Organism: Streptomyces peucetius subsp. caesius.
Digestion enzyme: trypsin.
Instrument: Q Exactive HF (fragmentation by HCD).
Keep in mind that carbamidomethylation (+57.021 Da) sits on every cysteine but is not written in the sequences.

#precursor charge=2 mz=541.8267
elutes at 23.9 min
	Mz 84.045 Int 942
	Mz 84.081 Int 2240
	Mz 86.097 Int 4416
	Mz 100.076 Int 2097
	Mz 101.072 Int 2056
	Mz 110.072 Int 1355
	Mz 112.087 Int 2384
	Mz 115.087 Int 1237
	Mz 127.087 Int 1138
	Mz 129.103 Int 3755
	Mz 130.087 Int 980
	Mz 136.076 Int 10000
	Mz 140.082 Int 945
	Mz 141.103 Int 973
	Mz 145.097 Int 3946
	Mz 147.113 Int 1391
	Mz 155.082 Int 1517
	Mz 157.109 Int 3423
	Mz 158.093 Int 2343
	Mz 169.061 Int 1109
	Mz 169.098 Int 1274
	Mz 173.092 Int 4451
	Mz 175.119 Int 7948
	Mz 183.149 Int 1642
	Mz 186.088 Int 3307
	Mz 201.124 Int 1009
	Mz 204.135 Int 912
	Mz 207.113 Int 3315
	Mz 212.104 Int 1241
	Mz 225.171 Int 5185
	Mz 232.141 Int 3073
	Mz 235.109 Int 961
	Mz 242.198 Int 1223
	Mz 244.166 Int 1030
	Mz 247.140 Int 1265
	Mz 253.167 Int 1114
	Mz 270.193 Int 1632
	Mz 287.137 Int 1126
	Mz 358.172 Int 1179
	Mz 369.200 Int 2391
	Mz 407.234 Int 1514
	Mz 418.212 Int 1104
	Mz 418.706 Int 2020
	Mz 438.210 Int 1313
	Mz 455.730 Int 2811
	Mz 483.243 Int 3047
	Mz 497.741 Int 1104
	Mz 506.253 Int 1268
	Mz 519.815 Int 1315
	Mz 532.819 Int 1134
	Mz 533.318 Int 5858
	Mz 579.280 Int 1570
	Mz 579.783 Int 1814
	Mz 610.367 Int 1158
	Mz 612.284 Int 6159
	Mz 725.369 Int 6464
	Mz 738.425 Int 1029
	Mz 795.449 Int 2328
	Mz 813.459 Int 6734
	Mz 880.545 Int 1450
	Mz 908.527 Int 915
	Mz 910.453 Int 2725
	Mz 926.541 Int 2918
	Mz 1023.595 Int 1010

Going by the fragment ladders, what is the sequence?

The precursor is at m/z 541.8267, its charge is 2+, and its neutral mass is 1081.639 Da.

y-ion ladder, read starting at the C-terminus, from H2O plus a proton (19.018):
y1 175.119: +156.101 = R
y(n) 813.459: +638.340 = unidentified residues
y(n) 926.541: +113.082 = L/I
MH+ minus the last y ion: 156.11 = R

Series: b; read from: N-terminus; start: a proton (1.007):
b2 270.193: +269.186 = maybe L/I + R; order not shown
b(n) 610.367: +340.174 = unidentified residues
b(n) 738.425: +128.058 = Q
b(n) 795.449: +57.024 = G
b(n) 908.527: +113.078 = L/I
Between the last b ion and the whole peptide (MH+ - H2O): 156.11 = R

Partial sequence: RL{340.174}QGLR. Leu and Ile weigh the same, so both are written L.

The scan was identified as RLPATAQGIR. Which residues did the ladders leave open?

- PATA: calculated 340.175, observed 340.174
Calculated mass 1081.636 Da; observed 1081.639 Da.

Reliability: confident
Fragment annotation:
ion	m/z
y1	175.119
y8	813.459
imm. L/I	86.097
y1-18	157.109
y9	926.541
imm. R-17	112.087
y1-17	158.093
b8	795.449
imm. Q	101.072
b2	270.193
y8(2+)	407.234
a2	242.198
int(TAQG)	358.172
b6	610.367
prec-18(2+)	532.819
b2-17	253.167
b7	738.425
imm. Q-17	84.045
b9	908.527